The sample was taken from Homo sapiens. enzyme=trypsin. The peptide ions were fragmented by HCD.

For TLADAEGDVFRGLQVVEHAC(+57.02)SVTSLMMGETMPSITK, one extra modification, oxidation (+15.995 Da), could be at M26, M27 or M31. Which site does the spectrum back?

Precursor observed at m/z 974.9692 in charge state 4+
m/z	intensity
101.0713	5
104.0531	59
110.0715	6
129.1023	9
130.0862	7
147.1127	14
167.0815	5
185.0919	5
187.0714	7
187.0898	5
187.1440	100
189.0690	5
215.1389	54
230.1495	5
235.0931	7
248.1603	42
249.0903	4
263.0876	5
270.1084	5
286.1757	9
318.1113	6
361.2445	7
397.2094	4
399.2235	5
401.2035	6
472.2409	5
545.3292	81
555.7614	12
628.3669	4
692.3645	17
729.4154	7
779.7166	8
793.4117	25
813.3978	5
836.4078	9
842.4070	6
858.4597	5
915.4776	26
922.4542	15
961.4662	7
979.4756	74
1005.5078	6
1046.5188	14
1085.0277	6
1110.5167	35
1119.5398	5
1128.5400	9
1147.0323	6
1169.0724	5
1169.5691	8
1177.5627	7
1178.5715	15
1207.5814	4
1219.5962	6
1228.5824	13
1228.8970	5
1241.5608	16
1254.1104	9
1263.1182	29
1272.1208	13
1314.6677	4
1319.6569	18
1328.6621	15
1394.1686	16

The site that agrees with y6 at 692.3645, y7 at 793.4117 and y9 at 979.4756 is M31 and not M27. Ion(s) y7 at 793.4117, y9 at 979.4756 and y10 at 1110.5167: match for M31, no match for M26. The modification is on M31: TLADAEGDVFRGLQVVEHAC(+57.02)SVTSLMMGETM(+15.99)PSITK.

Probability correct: 99%
Ion assignments:
- 101.0713: imm(Q)
- 104.0531: imm(M)
- 110.0715: imm(H)
- 129.1023: y1-18
- 130.0862: y1-17
- 147.1127: y1
- 167.0815: int PS-18
- 185.0919: int PS
- 187.0714: int AD
- 187.1440: a2
- 189.0690: int MG
- 215.1389: b2
- 230.1495: y2-18
- 235.0931: int MM-28
- 248.1603: y2
- 249.0903: int TM(+15.99)
- 263.0876: int MM
- 286.1757: b3
- 318.1113: int MGE
- 361.2445: y3
- 397.2094: y7(2+)
- 399.2235: int PSIT
- 401.2035: b4
- 472.2409: b5
- 545.3292: y5
- 555.7614: y10(2+)
- 628.3669: y6-64
- 692.3645: y6
- 729.4154: y7-64
- 793.4117: y7
- 858.4597: y8-64
- 915.4776: y9-64
- 922.4542: y8
- 961.4662: y9-18
- 979.4756: y9
- 1046.5188: y10-64
- 1085.0277: b20(2+)
- 1110.5167: y10
- 1119.5398: b21-18(2+)
- 1128.5400: b21(2+)
- 1169.0724: b22-18(2+)
- 1169.5691: b22-17(2+)
- 1177.5627: y11-64
- 1219.5962: b23-18(2+)
- 1241.5608: y11
- 1263.1182: b24-18(2+)
- 1272.1208: b24(2+)
- 1319.6569: b25-18(2+)
- 1328.6621: b25(2+)
- 1394.1686: b26(2+)